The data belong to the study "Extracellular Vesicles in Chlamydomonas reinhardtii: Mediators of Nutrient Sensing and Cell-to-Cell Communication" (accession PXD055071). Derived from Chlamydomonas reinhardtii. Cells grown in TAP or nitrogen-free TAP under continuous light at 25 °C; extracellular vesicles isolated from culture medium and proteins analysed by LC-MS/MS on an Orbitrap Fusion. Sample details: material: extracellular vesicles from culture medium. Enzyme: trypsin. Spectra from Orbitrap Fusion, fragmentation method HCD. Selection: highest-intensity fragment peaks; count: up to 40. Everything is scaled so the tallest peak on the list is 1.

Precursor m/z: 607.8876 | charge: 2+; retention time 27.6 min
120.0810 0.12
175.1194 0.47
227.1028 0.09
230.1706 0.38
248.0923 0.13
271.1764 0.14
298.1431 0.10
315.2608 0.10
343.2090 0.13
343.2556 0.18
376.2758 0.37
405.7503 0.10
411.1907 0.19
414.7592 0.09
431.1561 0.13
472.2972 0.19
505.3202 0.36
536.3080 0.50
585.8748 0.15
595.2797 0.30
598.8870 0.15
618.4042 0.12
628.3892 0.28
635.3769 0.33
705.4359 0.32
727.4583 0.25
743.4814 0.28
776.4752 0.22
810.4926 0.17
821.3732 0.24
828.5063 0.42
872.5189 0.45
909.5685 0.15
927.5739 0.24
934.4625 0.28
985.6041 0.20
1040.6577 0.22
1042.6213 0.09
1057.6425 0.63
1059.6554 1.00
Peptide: [TMT6plex]-LEGVVTVLR
Conf.: firm
Modified residues: a TMT 6/10/11-plex tag on the N-terminus | Formula: C52[13C]4H100N13[15N]O15 | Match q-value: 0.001 | From protein: Ion transport domain-containing protein (CHLRE_10g434600v5, A0A2K3DA34) | Taxon: Chlamydomonas reinhardtii | Measured neutral mass: 1213.761 Da
Annotated peaks: 175.1194 y1, 743.4814 y7, 872.5189 y8, 343.2556 b1, 472.2972 b2, 628.3892 b4, 727.4583 b5, 828.5063 b6, 927.5739 b7, 1040.6577 b8, 271.1764 y2-NH3, 810.4926 b6-H2O, 909.5685 b7-H2O, 315.2608 a1, 598.8870 precursor-H2O(2+), 230.1706 cleaved tag